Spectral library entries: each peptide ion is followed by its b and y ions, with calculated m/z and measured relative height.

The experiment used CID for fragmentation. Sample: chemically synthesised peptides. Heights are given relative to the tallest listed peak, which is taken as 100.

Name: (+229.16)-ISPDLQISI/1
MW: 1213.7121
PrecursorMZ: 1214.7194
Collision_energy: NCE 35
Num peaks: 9
343.254 2 b1
430.286 14 b2
642.366 74 b4
755.450 25 b5
785.440 9 y7
872.472 10 y8
883.509 100 b6
996.593 91 b7
1083.625 37 b8

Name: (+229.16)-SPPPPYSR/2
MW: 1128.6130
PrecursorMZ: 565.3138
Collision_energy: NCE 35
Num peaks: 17
175.119 3 y1
262.151 2 y2
310.164 3 y5 2+
317.202 54 b1
358.690 6 y6 2+
407.216 15 y7 2+
414.255 3 b2
425.214 3 y3
511.308 4 b3
522.267 10 y4
608.361 2 b4
619.320 7 y5
705.413 1 b5
716.373 10 y6
813.425 100 y7
868.477 9 b6
955.509 6 b7

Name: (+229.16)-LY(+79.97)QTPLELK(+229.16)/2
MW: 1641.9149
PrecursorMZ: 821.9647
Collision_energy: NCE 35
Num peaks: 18
343.254 76 b1
376.276 60 y1
414.773 80 y5 2+
465.297 2 y6 2+
489.360 100 y2
586.284 22 b2
618.402 48 y3
714.343 39 b3
731.486 8 y4
815.390 1 b4
828.539 91 y5
912.443 3 b5
929.587 39 y6
1025.527 37 b6
1057.646 13 y7
1154.570 80 b7
1267.654 55 b8
1300.675 30 y8

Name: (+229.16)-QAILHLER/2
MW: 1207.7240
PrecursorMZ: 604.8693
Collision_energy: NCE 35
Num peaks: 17
175.119 15 y1
304.162 5 y2
358.229 46 b1
396.750 68 b5 2+
417.246 11 y3
429.266 38 b2
453.292 26 b6 2+
517.813 58 b7 2+
542.350 59 b3
554.305 28 y4
655.434 85 b4
667.389 37 y5
780.473 36 y6
792.493 41 b5
851.510 85 y7
905.577 26 b6
1034.620 100 b7

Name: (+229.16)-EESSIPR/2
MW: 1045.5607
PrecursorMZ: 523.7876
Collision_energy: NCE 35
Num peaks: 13
175.119 18 y1
272.172 30 y2
344.685 2 y6 2+
359.213 20 b1
385.256 7 y3
472.288 18 y4
488.255 50 b2
559.320 58 y5
575.287 10 b3
662.319 53 b4
688.362 38 y6
775.404 100 b5
872.456 19 b6

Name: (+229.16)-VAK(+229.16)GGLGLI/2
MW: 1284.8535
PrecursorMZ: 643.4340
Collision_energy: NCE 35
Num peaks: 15
329.239 10 b1
400.276 5 b2
407.781 6 b4 2+
436.292 22 b5 2+
479.318 31 y8 2+
492.834 43 b6 2+
521.345 100 b7 2+
577.887 98 b8 2+
757.534 3 b3
814.555 2 b4
871.577 2 b5
886.592 8 y7
957.629 24 y8
984.661 2 b6
1041.682 2 b7